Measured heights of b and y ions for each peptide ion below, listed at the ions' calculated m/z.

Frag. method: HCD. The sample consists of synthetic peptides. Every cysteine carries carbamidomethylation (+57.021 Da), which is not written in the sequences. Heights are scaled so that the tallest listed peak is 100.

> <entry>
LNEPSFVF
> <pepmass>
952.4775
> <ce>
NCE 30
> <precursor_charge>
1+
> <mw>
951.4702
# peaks
#1 596.308 ; intensité 100 <y5>
#2 228.134 ; intensité 48 <b2>
#3 357.177 ; intensité 47 <b3>
#4 688.330 ; intensité 31 <b6>
#5 787.398 ; intensité 30 <b7>
#6 725.350 ; intensité 12 <y6>
#7 265.155 ; intensité 10 <y2>
#8 541.262 ; intensité 10 <b5>

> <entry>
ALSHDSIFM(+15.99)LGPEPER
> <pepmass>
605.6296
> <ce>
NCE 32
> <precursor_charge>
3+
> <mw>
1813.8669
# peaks
#1 627.310 ; intensité 100 <y5>
#2 684.331 ; intensité 86 <y6>
#3 401.214 ; intensité 51 <y3>
#4 871.431 ; intensité 38 <b8>
#5 797.415 ; intensité 37 <y7>
#6 724.362 ; intensité 28 <b7>
#7 314.158 ; intensité 24 <y5 2+>
#8 1018.466 ; intensité 20 <b9>
#9 611.278 ; intensité 14 <b6>
#10 175.119 ; intensité 13 <y1>
#11 509.737 ; intensité 13 <b9 2+>
#12 872.422 ; intensité 11 <y15 2+>
#13 530.257 ; intensité 9 <y4>
#14 436.219 ; intensité 8 <b8 2+>
#15 342.669 ; intensité 7 <y6 2+>
#16 524.246 ; intensité 7 <b5>
#17 944.451 ; intensité 4 <y8>
#18 409.219 ; intensité 3 <b4>
#19 185.128 ; intensité 2 <b2>
#20 201.111 ; intensité 2 <y3 2+>
#21 1131.550 ; intensité 2 <b10>
#22 1188.572 ; intensité 2 <b11>
#23 399.211 ; intensité 1 <y7 2+>
#24 472.729 ; intensité 1 <y8 2+>

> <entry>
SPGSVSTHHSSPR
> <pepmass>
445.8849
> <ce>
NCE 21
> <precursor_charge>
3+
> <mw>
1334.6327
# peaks
#1 576.281 ; intensité 100 <y11 2+>
#2 185.092 ; intensité 16 <b2>
#3 504.254 ; intensité 14 <y9 2+>
#4 547.771 ; intensité 14 <y10 2+>
#5 454.720 ; intensité 13 <y8 2+>
#6 292.151 ; intensité 9 <y5 2+>
#7 411.204 ; intensité 6 <y7 2+>
#8 624.808 ; intensité 6 <y12 2+>
#9 242.114 ; intensité 4 <b3>
#10 329.146 ; intensité 4 <b4>
#11 583.295 ; intensité 4 <y5>
#12 753.353 ; intensité 3 <b8>
#13 377.180 ; intensité 2 <b8 2+>
#14 428.214 ; intensité 2 <b5>
#15 616.294 ; intensité 2 <b7>
#16 359.204 ; intensité 1 <y3>
#17 360.680 ; intensité 1 <y6 2+>

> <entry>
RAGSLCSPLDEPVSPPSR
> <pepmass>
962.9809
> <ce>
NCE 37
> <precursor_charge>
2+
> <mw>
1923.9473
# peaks
#1 1057.510 ; intensité 100 <b10>
#2 868.452 ; intensité 76 <y8>
#3 739.410 ; intensité 59 <y7>
#4 456.257 ; intensité 35 <y4>
#5 1186.552 ; intensité 26 <b11>
#6 175.119 ; intensité 20 <y1>
#7 1193.616 ; intensité 15 <y11>
#8 543.289 ; intensité 9 <y5>
#9 732.346 ; intensité 9 <b7>
#10 942.483 ; intensité 8 <b9>
#11 1469.705 ; intensité 8 <b14>
#12 645.314 ; intensité 6 <b6>
#13 1280.648 ; intensité 6 <y12>
#14 1382.673 ; intensité 6 <b13>
#15 1440.679 ; intensité 6 <y13>
#16 1768.853 ; intensité 5 <y17>
#17 593.780 ; intensité 4 <b11 2+>
#18 983.479 ; intensité 4 <y9>
#19 262.151 ; intensité 3 <y2>
#20 1697.816 ; intensité 3 <y16>
#21 228.146 ; intensité 2 <b2>
#22 359.204 ; intensité 2 <y3>
#23 372.199 ; intensité 2 <b4>
#24 485.283 ; intensité 2 <b5>
#25 1553.763 ; intensité 2 <y14>
#26 1750.843 ; intensité 2 <b17>

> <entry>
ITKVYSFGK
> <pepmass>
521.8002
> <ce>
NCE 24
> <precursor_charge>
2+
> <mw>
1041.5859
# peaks
#1 414.734 ; intensité 100 <y7 2+>
#2 465.258 ; intensité 88 <y8 2+>
#3 828.461 ; intensité 72 <y7>
#4 700.366 ; intensité 66 <y6>
#5 601.298 ; intensité 49 <y5>
#6 215.139 ; intensité 38 <b2>
#7 929.509 ; intensité 31 <y8>
#8 442.302 ; intensité 21 <b4>
#9 438.235 ; intensité 12 <y4>
#10 204.134 ; intensité 11 <y2>
#11 343.234 ; intensité 11 <b3>
#12 147.113 ; intensité 7 <y1>
#13 351.203 ; intensité 5 <y3>
#14 605.366 ; intensité 5 <b5>
#15 839.466 ; intensité 3 <b7>
#16 896.488 ; intensité 3 <b8>
#17 692.398 ; intensité 2 <b6>

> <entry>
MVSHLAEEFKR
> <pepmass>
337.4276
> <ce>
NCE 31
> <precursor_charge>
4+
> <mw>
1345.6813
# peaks
#1 175.119 ; intensité 100 <y1>
#2 303.214 ; intensité 88 <y2>
#3 225.645 ; intensité 85 <y3 2+>
#4 343.854 ; intensité 71 <y8 3+>
#5 779.405 ; intensité 71 <y6>
#6 450.282 ; intensité 70 <y3>
#7 579.325 ; intensité 57 <y4>
#8 372.865 ; intensité 56 <y9 3+>
#9 390.206 ; intensité 51 <y6 2+>
#10 446.748 ; intensité 45 <y7 2+>
#11 892.489 ; intensité 45 <y7>
#12 708.367 ; intensité 44 <y5>
#13 515.277 ; intensité 33 <y8 2+>
#14 558.793 ; intensité 24 <y9 2+>
#15 354.687 ; intensité 14 <y5 2+>
#16 320.168 ; intensité 9 <b6 2+>
#17 405.888 ; intensité 8 <y10 3+>
#18 290.166 ; intensité 7 <y4 2+>
#19 231.116 ; intensité 5 <b2>
#20 228.107 ; intensité 2 <b4 2+>

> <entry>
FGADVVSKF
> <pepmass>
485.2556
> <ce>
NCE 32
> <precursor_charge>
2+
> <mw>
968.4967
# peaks
#1 205.097 ; intensité 100 <b2>
#2 822.436 ; intensité 65 <y8>
#3 381.213 ; intensité 64 <y3>
#4 480.282 ; intensité 42 <y4>
#5 294.181 ; intensité 37 <y2>
#6 391.161 ; intensité 32 <b4>
#7 765.414 ; intensité 27 <y7>
#8 694.377 ; intensité 26 <y6>
#9 579.350 ; intensité 23 <y5>
#10 276.134 ; intensité 18 <b3>
#11 166.086 ; intensité 16 <y1>
#12 490.230 ; intensité 12 <b5>
#13 804.425 ; intensité 5 <b8>
#14 589.298 ; intensité 3 <b6>

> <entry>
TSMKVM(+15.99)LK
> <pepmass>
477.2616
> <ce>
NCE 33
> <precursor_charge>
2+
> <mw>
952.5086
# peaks
#1 634.396 ; intensité 100 <y5>
#2 506.301 ; intensité 95 <y4>
#3 189.087 ; intensité 77 <b2>
#4 426.738 ; intensité 74 <y7 2+>
#5 765.436 ; intensité 69 <y6>
#6 147.113 ; intensité 63 <y1>
#7 383.222 ; intensité 36 <y6 2+>
#8 407.232 ; intensité 36 <y3>
#9 260.197 ; intensité 26 <y2>
#10 852.468 ; intensité 19 <y7>
#11 694.326 ; intensité 16 <b6>
#12 317.701 ; intensité 15 <y5 2+>
#13 547.291 ; intensité 13 <b5>
#14 448.222 ; intensité 4 <b4>

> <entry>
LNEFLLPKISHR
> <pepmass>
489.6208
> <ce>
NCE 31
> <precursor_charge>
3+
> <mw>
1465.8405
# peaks
#1 737.442 ; intensité 100 <y6>
#2 369.224 ; intensité 47 <y6 2+>
#3 677.385 ; intensité 42 <y11 2+>
#4 620.364 ; intensité 31 <y10 2+>
#5 425.767 ; intensité 19 <y7 2+>
#6 555.843 ; intensité 18 <y9 2+>
#7 850.526 ; intensité 18 <y7>
#8 228.134 ; intensité 16 <b2>
#9 482.309 ; intensité 15 <y8 2+>
#10 512.294 ; intensité 15 <y4>
#11 399.210 ; intensité 11 <y3>
#12 504.245 ; intensité 10 <b4>
#13 963.610 ; intensité 10 <y8>
#14 175.119 ; intensité 8 <y1>
#15 640.389 ; intensité 7 <y5>
#16 357.177 ; intensité 4 <b3>
#17 617.329 ; intensité 4 <b5>
#18 320.698 ; intensité 3 <y5 2+>
#19 1110.678 ; intensité 3 <y9>
#20 312.178 ; intensité 2 <y2>

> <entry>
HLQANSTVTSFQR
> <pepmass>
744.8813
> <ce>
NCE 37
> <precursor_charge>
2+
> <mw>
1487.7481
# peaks
#1 251.150 ; intensité 100 <b2>
#2 1238.612 ; intensité 88 <y11>
#3 1110.554 ; intensité 49 <y10>
#4 1039.517 ; intensité 26 <y9>
#5 1351.696 ; intensité 24 <y12>
#6 925.474 ; intensité 18 <y8>
#7 175.119 ; intensité 16 <y1>
#8 638.326 ; intensité 13 <y5>
#9 838.442 ; intensité 11 <y7>
#10 450.246 ; intensité 10 <y3>
#11 737.394 ; intensité 9 <y6>
#12 379.209 ; intensité 8 <b3>
#13 537.278 ; intensité 8 <y4>
#14 303.178 ; intensité 3 <y2>
#15 564.289 ; intensité 3 <b5>

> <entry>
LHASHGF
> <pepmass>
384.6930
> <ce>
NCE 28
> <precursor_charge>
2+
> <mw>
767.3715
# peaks
#1 328.151 ; intensité 100 <y6 2+>
#2 518.236 ; intensité 38 <y5>
#3 251.150 ; intensité 36 <b2>
#4 273.643 ; intensité 14 <b5 2+>
#5 223.108 ; intensité 13 <y2>
#6 302.154 ; intensité 13 <b6 2+>
#7 360.167 ; intensité 12 <y3>
#8 655.295 ; intensité 12 <y6>
#9 166.086 ; intensité 10 <y1>
#10 322.187 ; intensité 7 <b3>
#11 447.199 ; intensité 7 <y4>
#12 546.278 ; intensité 3 <b5>